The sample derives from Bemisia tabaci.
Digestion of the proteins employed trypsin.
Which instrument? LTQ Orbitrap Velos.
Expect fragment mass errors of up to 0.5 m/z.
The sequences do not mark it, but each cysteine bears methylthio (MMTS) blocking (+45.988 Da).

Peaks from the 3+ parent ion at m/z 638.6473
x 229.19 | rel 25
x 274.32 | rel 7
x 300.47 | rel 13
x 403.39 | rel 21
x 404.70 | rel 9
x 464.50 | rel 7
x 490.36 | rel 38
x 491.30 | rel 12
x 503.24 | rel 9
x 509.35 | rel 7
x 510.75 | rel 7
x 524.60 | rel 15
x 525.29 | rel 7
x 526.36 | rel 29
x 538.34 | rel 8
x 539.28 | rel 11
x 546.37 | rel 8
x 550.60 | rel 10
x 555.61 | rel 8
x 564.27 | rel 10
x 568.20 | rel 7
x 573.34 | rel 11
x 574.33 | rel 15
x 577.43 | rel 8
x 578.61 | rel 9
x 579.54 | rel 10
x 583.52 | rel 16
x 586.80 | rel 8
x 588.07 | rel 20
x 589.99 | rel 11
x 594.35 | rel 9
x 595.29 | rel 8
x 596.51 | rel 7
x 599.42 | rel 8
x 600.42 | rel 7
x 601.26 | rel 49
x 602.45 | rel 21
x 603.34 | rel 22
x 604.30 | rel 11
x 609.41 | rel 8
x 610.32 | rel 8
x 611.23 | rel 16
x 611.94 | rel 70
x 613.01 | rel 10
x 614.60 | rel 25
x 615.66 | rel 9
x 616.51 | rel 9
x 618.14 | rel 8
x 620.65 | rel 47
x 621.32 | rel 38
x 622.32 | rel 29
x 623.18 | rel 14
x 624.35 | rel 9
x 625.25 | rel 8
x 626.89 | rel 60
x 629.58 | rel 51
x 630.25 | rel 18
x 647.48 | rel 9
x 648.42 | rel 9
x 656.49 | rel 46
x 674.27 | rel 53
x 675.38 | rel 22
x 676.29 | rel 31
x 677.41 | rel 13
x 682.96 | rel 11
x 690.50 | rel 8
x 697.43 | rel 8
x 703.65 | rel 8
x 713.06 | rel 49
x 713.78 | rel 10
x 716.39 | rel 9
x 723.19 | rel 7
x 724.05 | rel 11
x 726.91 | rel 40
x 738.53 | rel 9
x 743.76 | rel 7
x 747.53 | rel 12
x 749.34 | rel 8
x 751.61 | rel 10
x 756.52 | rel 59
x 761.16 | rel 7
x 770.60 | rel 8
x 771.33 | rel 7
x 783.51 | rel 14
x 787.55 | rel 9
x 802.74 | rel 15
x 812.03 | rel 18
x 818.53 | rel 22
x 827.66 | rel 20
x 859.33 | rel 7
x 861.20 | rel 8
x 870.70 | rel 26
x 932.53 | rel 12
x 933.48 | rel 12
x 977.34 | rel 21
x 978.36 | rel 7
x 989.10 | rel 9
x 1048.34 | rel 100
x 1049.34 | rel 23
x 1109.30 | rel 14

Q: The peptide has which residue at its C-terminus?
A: The residue is arginine (R).

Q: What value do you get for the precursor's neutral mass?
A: 1912.920 Da, which is the difference m/z − 1.00728 multiplied by 3.

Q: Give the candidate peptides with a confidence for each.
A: LFTVDATECTIALSEVR
Conf.: 0.99

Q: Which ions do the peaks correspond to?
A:
- y2, 274.32
- y3, 403.39
- y4, 490.36
- y4 M+1, 491.30
- b10 2+, 564.27
- y5, 603.34
- y5 M+1, 604.30
- b11-H2O 2+, 611.94
- b11 2+, 620.65
- b6 or b12-H2O 2+, 647.48
- b12 2+, 656.49
- y6, 674.27
- y6 M+1, 675.38
- b13 2+, 713.06
- b14 2+, 756.52
- y7, 787.55
- y15 2+, 827.66
- b8-H2O, 859.33
- b16 2+, 870.70

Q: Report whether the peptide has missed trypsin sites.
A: Zero.

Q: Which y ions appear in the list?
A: y2, y3, y4, y5, y6, y7 and y15.

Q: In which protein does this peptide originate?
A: Uncharacterized protein (BEMITA_LOCUS430, A0A9P0G1D4), residues 26 to 42.

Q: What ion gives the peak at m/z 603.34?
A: The peak at m/z 603.34 comes from y5, that is, the last 5 residues (LSEVR), charge 1+.